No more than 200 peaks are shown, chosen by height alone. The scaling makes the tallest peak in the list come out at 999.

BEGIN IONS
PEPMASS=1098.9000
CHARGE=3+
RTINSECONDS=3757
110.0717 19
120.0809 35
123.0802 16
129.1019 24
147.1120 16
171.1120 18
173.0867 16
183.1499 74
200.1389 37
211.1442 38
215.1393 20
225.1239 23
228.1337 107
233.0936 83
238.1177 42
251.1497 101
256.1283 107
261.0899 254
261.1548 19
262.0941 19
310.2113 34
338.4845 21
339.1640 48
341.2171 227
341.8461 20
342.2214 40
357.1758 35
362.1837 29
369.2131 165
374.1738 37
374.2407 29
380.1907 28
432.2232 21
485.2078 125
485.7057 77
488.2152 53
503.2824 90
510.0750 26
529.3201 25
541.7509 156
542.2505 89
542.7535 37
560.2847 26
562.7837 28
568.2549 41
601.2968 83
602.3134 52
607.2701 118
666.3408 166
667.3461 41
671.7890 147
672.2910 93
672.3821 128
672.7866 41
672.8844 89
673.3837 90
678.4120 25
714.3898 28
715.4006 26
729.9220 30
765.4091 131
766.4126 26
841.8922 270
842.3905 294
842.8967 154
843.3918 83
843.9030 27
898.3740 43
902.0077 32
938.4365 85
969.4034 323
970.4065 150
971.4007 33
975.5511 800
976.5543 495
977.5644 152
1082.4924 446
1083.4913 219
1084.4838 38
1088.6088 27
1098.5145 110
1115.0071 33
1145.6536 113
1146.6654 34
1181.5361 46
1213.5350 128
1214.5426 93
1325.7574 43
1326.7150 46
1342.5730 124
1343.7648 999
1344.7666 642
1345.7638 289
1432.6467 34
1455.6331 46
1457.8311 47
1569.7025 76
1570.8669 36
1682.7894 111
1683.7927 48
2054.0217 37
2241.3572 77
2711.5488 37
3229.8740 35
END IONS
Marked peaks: 110.0717 -> imm. H, 129.1019 -> y1-H2O, 147.1120 -> y1, 238.1177 -> int. PTG-H2O, 256.1283 -> int. PTG, 261.1548 -> y2, 310.2113 -> int. PIV, 339.1640 -> int. ELN-H2O, 341.2171 -> int. LNL, 342.2214 -> int. LNL+i, 357.1758 -> int. ELN, 362.1837 -> int. HLE-H2O, 369.2131 -> int. LPTG, 374.1738 -> int. IME, 374.2407 -> y3, 380.1907 -> int. HLE, 488.2152 -> int. MELN, 503.2824 -> y4, 602.3134 -> int. PIVYE, 666.3408 -> y5, 667.3461 -> y5+i, 672.3821 -> y12(2+), 672.8844 -> y12(2+)+i, 673.3837 -> y12(2+)+2i, 715.4006 -> int. PIVYEL, 765.4091 -> y6, 766.4126 -> y6+i, 975.5511 -> y8, 976.5543 -> y8+i, 977.5644 -> y8+2i, 1145.6536 -> y10, 1146.6654 -> y10+i, 1325.7574 -> y12-H2O, 1326.7150 -> y12-NH3, 1343.7648 -> y12, 1344.7666 -> y12+i, 1345.7638 -> y12+2i, 1570.8669 -> y14
Assignment: (ac)-VKHLEGMSDQAIMELNLPTGIPIVYELNK
Confidence: 90%
Mods: acetylation on the N-terminus; Formula: C147H240N36O45S2; Monoisotopic mass: 3293.7040 Da; Share of listed intensity explained: 50%; Bonds covered: 10 of 28; Species: Homo sapiens; Precursor neutral mass: 3293.678 Da; Residues whose order the peaks leave open: V1-L15, N16-L17, P18-T19, G20-I21, P22-I23

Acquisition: Species sampled: Homo sapiens. Fragmentation used: HCD.